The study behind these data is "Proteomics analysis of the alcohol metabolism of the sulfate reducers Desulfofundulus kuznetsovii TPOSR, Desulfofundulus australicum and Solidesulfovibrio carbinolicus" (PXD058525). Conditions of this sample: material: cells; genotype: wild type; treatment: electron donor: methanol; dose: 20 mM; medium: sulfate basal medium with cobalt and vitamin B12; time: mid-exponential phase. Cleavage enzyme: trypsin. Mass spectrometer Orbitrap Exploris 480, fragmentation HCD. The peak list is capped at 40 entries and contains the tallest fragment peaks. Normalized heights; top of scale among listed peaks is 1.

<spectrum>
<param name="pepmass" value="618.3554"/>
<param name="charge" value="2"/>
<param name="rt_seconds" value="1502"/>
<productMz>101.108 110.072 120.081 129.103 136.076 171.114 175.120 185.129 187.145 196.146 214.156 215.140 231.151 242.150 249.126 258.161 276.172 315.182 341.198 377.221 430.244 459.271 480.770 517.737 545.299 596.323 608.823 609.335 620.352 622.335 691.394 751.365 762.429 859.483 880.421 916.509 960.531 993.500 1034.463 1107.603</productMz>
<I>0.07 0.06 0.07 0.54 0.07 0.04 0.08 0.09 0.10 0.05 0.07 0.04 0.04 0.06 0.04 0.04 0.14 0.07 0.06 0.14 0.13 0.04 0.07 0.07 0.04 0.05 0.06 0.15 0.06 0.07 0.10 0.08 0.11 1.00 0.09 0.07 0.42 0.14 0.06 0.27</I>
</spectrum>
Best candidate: KFTPAAANIFR, 99%
Precursor mass error: +11.3 ppm
Matched intensity: 55%
Bond coverage: 7 of 10
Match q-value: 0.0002
Measured neutral mass: 1234.696 Da
Order taken from the database: A7-F10
Peak identities:
101.108 → a1+
120.081 → immonium F
175.120 → y1+
249.126 → internal-FT
258.161 → b2-H2O+
276.172 → b2+
377.221 → b3+
430.244 → y8++
480.770 → y9++
620.352 → y5+
691.394 → y6+
762.429 → y7+
859.483 → y8+
960.531 → y9+
1107.603 → y10+